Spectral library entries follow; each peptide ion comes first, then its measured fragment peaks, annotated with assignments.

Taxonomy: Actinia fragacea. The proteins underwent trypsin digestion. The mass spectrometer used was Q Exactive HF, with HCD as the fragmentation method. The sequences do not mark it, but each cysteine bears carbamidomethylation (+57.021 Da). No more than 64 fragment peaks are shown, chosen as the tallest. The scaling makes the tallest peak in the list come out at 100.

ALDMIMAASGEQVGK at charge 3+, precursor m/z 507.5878
101.07 10 Q immonium
102.06 14 E immonium
104.05 47 M immonium
114.06 9
120.08 16
129.10 21 y1-H2O
130.09 11 y1-NH3
143.08 25 int. AA
145.06 10 int. SG
147.11 22 y1
157.13 100 a2
159.08 10 int. AS
171.08 9
175.12 10
185.13 33 b2
191.09 11
201.12 19 int. LD-CO
203.09 10 int. MA
204.13 38 y2
217.14 21 int. MI-CO
219.08 26 int. DM-CO
229.08 11
229.12 13 int. LD
245.08 22
245.13 15 int. MI
247.08 48 int. DM
258.11 8 int. EQ
260.20 10
274.10 8 int. SGE
300.16 52 b3
303.20 33 y3
315.13 19 int. GEQ
316.17 9 int. IMA
345.22 21
355.20 13
358.12 12
360.16 38 int. LDM
374.12 10
402.16 19 int. SGEQ
403.20 9 a4
414.23 14 y4-NH3
416.26 32
431.20 37 b4
431.26 18 y4
487.17 11
501.23 9
502.23 11
516.28 10 a5
519.73 9
529.35 33
544.28 24 b5
560.30 12 y5
562.24 11
617.33 62 y6
633.27 12
658.39 28
675.32 11 b6
704.36 71 y7
757.39 9 y8-H2O
775.39 35 y8
828.42 13 y9-H2O
846.43 35 y9
959.46 10 y10-H2O
977.47 18 y10
ID confidence: firm

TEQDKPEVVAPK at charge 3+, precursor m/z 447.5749
101.07 25 Q immonium
102.06 18 E immonium
110.07 17
120.08 20
129.07 7
129.10 100 y1-H2O
130.09 16 y1-NH3
136.08 73
140.07 21
147.11 35 y1
157.13 13
159.08 7
159.11 15
165.06 8
168.07 17
169.10 7
175.12 29
182.08 25
185.09 18
185.13 7
203.10 74 a2
213.09 9 b2-H2O
223.11 8
226.08 10
226.12 18
226.16 17 y2-H2O
227.10 8
231.10 27 b2
235.14 32
240.10 7
244.13 8
244.17 89 y2
269.11 16
315.20 32 y3
326.17 11 int. PEV
359.03 7
360.03 9
361.03 33
368.69 42
370.22 8 y7++
386.22 15
389.21 12
395.19 12
414.27 12 y4
426.21 21
439.20 12
496.28 14 int. PEVVA
499.29 8
504.24 14
513.34 8 y5
516.31 7
546.81 25 y10-H2O++
547.30 38 y10-NH3++
551.27 7
615.27 7
633.28 52
665.31 7
666.31 15
711.34 19
739.44 40 y7
782.38 16
796.35 33
849.45 8
850.44 8
ID confidence: firm

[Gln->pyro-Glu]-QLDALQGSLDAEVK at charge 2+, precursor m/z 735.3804
101.07 12 Q immonium
120.08 6
129.10 7 y1-H2O
130.09 8 y1-NH3
136.08 28
147.11 19 y1
157.13 5 int. AL-CO
159.09 6
185.13 5 int. AL
187.07 8 int. DA
197.13 9 a2
201.12 14 int. SL
213.16 7
218.15 6
225.12 16 b2
227.18 6
229.12 14 int. LD
242.15 6 int. LQ
244.09 16
246.18 17 y2
289.19 6
297.12 5
298.10 6
300.16 8 int. LDA
315.13 14
328.19 6
340.15 71 b3
342.20 63
357.21 6 y3-H2O
375.22 6 y3
383.19 45 a4
411.19 100 b4
427.29 8
441.27 18
446.26 17 y4
455.29 12
464.74 5 y9-H2O++
478.27 6
484.20 7
496.28 5 a5
524.27 14 b5
526.21 5
555.24 7
561.29 13 y5
573.25 5
649.33 7
650.34 7
653.34 5
674.37 8 y6
709.35 5 b7
725.86 11
761.40 9 y7
768.37 6
818.42 77 y8
925.48 6
926.48 11
928.47 9 y9-H2O
929.46 37 y9-NH3
946.48 28 y9
1040.51 6
1041.51 15
1059.57 12 y10
1154.59 8
1225.63 5
ID confidence: firm

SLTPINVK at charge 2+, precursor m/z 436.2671
110.07 23
115.09 5
120.08 10
129.10 49 y1-H2O
130.09 13 y1-NH3
136.08 9
141.07 11
143.12 5
147.11 20 y1
157.13 31
159.08 12
159.09 4
166.06 10
171.11 4
173.13 100 a2
175.12 16
185.13 9
186.12 7
187.07 12
199.11 4
201.12 42 b2
204.13 12
207.12 8
210.35 5
217.08 4
226.12 4
235.12 30
242.19 11
285.68 19 y5++
288.20 5
302.10 14
302.17 5 b3
325.19 15 int. PIN
327.20 5 y6-H2O++
336.21 4 y6++
341.19 6
343.20 4 y3-NH3
344.20 33
360.22 17 y3
379.21 12
387.27 16
388.21 11
396.26 5
420.24 6
424.26 7 int. PINV
426.23 5 int. TPIN
438.25 19
470.24 5
472.29 14
473.31 8 y4
500.36 17
525.31 5
541.28 5
559.29 5
570.36 45 y5
571.39 7
590.33 25
601.33 11
638.36 8
671.41 28 y6
686.42 20
687.38 27
714.41 6
801.45 6
ID confidence: firm

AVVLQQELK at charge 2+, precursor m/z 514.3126
101.07 17 Q immonium
102.06 13 E immonium
104.05 6
110.07 18
120.08 100
129.07 7
129.10 56 y1-H2O
130.09 26 y1-NH3
136.08 24
143.12 88 a2
147.11 49 y1
155.08 6
159.08 7
169.10 6
171.11 62 b2
171.15 8
173.13 7
175.12 16
177.10 12
185.17 22
197.13 10
198.09 8
201.12 10
213.16 9
215.14 6
216.10 6
217.10 11
225.10 7
225.16 6
240.10 7
242.15 8
244.09 7
258.11 7
258.14 6
260.20 12 y2
262.12 9
270.18 17 b3
297.16 11
325.15 11
355.22 7
369.14 6
375.21 32
389.24 10 y3
409.21 7
423.24 7
462.76 14
517.30 13 y4
529.27 7
566.25 7
572.38 6
587.29 18
604.33 7
627.34 8 y5-H2O
628.33 12 y5-NH3
635.31 9
645.36 21 y5
701.40 8
702.40 16
758.44 44 y6
767.40 13
783.38 7
857.51 39 y7
864.41 6
881.43 10
ID confidence: firm

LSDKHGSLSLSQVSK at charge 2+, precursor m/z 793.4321
101.07 11 Q immonium
110.07 26 H immonium
129.10 100 y1-H2O
133.04 68
136.08 16
147.11 24 y1
179.05 10
201.12 12 b2
203.10 38
216.14 13 y2-H2O
226.12 22
231.10 42
231.13 23
234.15 67 y2
244.13 39 int. DK
303.78 11
313.15 11
316.15 10 b3
333.21 28 y3
368.16 15
386.17 15
391.13 21
444.25 23 b4
538.21 17
548.31 20 y5
562.81 12 y11-H2O++
563.29 77 b11++
571.81 70 y11++
579.24 11
581.31 15 b5
587.74 15
618.33 12 b12-H2O++
620.32 11 b6-H2O
627.33 32 b12++
635.86 37 y12++
638.33 17 b6
662.87 11
676.87 11 b13++
678.28 11
693.38 15 y13++
720.38 15 b14++
736.89 12 y14++
737.40 17 y14++ iso1
748.43 21 y7
775.43 24
775.92 10
776.41 15
784.43 62 p-H2O++
838.44 18 b8
861.51 13 y8
915.38 22
925.48 13 b9
930.51 13
948.54 22 y9
1005.56 94 y10
1014.45 11
1038.57 12 b10
1075.41 12
1124.61 11 y11-H2O
1125.60 13 b11
1142.62 98 y11
1195.52 27
1253.66 16 b12
1352.72 22 b13
ID confidence: firm